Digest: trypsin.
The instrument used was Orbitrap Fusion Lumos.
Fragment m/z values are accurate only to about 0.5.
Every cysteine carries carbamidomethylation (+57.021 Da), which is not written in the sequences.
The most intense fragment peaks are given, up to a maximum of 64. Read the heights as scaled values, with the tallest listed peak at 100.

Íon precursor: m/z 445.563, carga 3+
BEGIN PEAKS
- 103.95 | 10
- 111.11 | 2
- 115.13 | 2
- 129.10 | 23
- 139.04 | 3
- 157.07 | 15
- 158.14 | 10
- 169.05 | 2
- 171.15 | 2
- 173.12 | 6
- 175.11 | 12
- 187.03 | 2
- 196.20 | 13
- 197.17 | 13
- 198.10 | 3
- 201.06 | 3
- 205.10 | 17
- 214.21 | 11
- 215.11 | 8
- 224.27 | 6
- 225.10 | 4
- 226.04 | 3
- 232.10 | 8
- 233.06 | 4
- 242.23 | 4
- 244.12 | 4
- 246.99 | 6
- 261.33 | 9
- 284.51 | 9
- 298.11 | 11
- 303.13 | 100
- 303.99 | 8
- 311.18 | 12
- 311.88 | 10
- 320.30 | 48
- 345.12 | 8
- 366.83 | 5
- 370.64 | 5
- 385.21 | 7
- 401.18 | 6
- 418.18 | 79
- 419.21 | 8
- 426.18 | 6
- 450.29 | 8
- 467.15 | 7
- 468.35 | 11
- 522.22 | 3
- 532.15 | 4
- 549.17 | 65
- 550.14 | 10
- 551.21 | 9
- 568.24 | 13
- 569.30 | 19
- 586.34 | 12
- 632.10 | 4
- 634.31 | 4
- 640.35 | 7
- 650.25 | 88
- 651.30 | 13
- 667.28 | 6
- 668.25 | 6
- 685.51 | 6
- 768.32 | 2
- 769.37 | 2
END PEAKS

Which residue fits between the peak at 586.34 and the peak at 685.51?
A residue mass of 99.07, that of valine (V), matches the observed gap of 99.17.

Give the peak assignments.
175.11,y1+ +R
232.10,y2+ +G
303.13,y3+ +A
418.18,y4+ +D
549.17,y5+ +M
650.25,y6+ +T
242.23,b2+ +QI
586.34,b5+ +KDT
685.51,b6+ +V
157.07,y1-H2O+
401.18,y4-NH3+
532.15,y5-NH3+
568.24,b5-H2O+
569.30,b5-NH3+
103.95,M immonium
419.21,y4+ 13C
550.14,y5+ 13C
651.30,y6+ 13C

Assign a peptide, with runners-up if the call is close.
QIKDTVTMDAGR (99%)